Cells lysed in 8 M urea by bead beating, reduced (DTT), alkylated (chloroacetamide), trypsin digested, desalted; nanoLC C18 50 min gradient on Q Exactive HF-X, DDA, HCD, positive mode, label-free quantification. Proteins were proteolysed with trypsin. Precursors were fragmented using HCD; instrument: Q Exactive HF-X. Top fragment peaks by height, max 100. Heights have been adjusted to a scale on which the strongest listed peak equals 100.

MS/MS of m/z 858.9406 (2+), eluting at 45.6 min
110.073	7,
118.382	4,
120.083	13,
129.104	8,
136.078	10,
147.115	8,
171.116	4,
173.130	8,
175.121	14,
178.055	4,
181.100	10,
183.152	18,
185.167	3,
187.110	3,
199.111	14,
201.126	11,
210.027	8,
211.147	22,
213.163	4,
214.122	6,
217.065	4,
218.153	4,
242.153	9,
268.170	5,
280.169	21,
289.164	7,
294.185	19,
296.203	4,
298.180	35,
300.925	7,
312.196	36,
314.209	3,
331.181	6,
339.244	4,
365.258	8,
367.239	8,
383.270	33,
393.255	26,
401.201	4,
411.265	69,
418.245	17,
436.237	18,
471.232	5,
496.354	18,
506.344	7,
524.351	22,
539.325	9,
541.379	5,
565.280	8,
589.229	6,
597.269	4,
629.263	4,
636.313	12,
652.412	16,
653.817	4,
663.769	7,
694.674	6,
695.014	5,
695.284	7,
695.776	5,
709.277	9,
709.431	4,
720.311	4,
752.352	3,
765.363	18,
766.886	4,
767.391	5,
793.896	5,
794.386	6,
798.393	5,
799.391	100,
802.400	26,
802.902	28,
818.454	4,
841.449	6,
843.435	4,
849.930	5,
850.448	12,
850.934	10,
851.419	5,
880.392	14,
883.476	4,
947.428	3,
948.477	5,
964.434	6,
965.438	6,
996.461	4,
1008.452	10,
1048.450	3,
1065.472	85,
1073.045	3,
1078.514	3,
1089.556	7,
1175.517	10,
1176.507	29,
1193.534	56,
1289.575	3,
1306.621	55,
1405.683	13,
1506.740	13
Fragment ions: y1 +R = 175.121, y2 +N = 289.164, y3 +F = 436.237, y4 +E = 565.280, y5 +A = 636.313, y6 +E = 765.363, y7 +D = 880.392, y8 +Q = 1008.452, y9 +G = 1065.472, y10 +Q = 1193.534, y10^2 = 597.269, y11 +I = 1306.621, y11^2 = 653.817, y12 +V = 1405.683, y13 +T = 1506.740, y14^2 +P = 802.400, b2 +LP = 211.147, b3 +T = 312.196, b4 +V = 411.265, b5 +I = 524.351, b6 +Q = 652.412, b7 +G = 709.431, y9-NH3 = 1048.450, y10-H2O = 1175.517, y10-NH3 = 1176.507, b3-H2O = 294.185, b4-H2O = 393.255, b5-H2O = 506.344, a2 = 183.152, a4 = 383.270, a5 = 496.354, precursor-H2O^2 = 849.930, internal PT-CO = 171.116, internal TV-CO = 173.130, internal PT-H2O = 181.100, internal VI-CO = 185.167, internal PT = 199.111, internal TV = 201.126, internal VI = 213.163, internal IQ = 242.153, internal PTV-H2O = 280.169, internal TVI-H2O = 296.203, internal PTV = 298.180, internal TVI = 314.209, internal PTVIQ = 539.325, Imm-F = 120.083, y14^2 iso1 = 802.902
Interpretation: LPTVIQGQDEAEFNR, very high
Mods: none
Precursor mass error: +10.9 ppm
Share of listed intensity explained: 69%
Cleavages seen: 14 of 14
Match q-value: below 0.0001
Stretches of unproven order: none